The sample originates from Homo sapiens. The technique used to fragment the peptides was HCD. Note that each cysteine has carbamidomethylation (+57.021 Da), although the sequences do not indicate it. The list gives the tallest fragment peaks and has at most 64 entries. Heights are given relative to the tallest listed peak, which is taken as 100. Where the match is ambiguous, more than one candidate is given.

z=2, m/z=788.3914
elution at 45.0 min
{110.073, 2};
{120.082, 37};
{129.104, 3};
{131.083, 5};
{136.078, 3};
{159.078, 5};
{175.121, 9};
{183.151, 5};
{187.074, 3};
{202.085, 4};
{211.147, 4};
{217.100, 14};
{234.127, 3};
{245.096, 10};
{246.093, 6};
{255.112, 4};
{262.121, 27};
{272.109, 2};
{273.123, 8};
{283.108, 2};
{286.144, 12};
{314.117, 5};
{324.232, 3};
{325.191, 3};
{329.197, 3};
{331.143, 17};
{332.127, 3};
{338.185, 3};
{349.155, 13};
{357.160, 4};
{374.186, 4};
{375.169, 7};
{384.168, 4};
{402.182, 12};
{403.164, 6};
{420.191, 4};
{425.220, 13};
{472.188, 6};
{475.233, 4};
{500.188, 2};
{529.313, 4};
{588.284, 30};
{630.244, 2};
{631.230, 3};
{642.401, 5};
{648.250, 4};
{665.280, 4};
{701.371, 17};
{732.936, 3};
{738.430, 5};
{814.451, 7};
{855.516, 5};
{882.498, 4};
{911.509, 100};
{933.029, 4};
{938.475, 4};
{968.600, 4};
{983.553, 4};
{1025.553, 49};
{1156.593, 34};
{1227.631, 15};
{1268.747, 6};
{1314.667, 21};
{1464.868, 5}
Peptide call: FNSAMNPIIYSYR (0.99)
Mods: none; Molecular formula: C72H106N18O20S; Calculated mass: 1574.7551 Da; Explained intensity: 79%; Cleavages seen: 11 of 12; Source protein: Lysophosphatidic acid receptor 1 (LPAR1, Q92633); Location: 302-314; Species: Homo sapiens; Precursor neutral mass: 1574.768 Da; Residues whose order the peaks leave open: F1-N2
Matched peaks: imm(F) at 120.082, int(SA-CO) at 131.083, imm(Y) at 136.078, int(SA) at 159.078, y1 at 175.121, int(PI-CO) at 183.151, int(NS) at 202.085, int(PI) at 211.147, a2 at 234.127, b2-NH3 at 245.096, int(MN) at 246.093, int(NSA-H2O) at 255.112, b2 at 262.121, int(NSA) at 273.123, int(PII) at 324.232, int(NPI) at 325.191, b3-H2O at 331.143, b3-NH3 at 332.127, y2 at 338.185, b3 at 349.155, b4-H2O at 402.182, b4-NH3 at 403.164, b4 at 420.191, y3 at 425.220, y4 at 588.284, b6-NH3 at 648.250, b6 at 665.280, y5 at 701.371, y6 at 814.451, y7 at 911.509, y8 at 1025.553, y9 at 1156.593, y10 at 1227.631, y11 at 1314.667